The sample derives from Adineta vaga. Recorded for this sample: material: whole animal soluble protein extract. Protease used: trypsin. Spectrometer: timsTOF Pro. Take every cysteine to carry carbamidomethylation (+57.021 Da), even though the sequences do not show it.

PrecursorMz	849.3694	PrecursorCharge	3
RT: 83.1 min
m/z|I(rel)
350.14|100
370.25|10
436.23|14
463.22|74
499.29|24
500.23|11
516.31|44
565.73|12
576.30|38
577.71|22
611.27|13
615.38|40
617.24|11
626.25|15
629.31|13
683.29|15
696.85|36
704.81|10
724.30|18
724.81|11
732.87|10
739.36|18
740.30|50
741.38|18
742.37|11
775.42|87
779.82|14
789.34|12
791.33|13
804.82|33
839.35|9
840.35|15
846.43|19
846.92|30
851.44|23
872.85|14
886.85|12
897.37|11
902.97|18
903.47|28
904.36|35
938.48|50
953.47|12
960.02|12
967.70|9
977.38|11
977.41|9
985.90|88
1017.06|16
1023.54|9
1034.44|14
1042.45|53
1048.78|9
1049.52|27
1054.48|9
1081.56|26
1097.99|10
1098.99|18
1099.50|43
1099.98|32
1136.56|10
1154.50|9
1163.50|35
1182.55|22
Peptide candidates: {"GYEIIYM[Oxidation]TEPIDEYCVQQLK with a calcium ion in place of two protons (+37.947 Da); the site is not settled": 0.90}
Measured neutral mass: 2545.086 Da
Fragment ions: 350.14 b3, 985.90 y15++, 775.42 y6, 463.22 b4, 1042.45 y16++, 938.48 y7, 516.31 y4, 1099.50 y17++ isotope, 615.38 y5, 576.30 b5, 696.85 y11++, 904.36 y14++, 1163.50 y18++, 1049.52 y8-H2O, 499.29 y4-NH3, 1182.55 y9, 1098.99 y17++, 739.36 b6, 370.25 y3-H2O, 977.41 y15-NH3++, 1154.50 y18-H2O++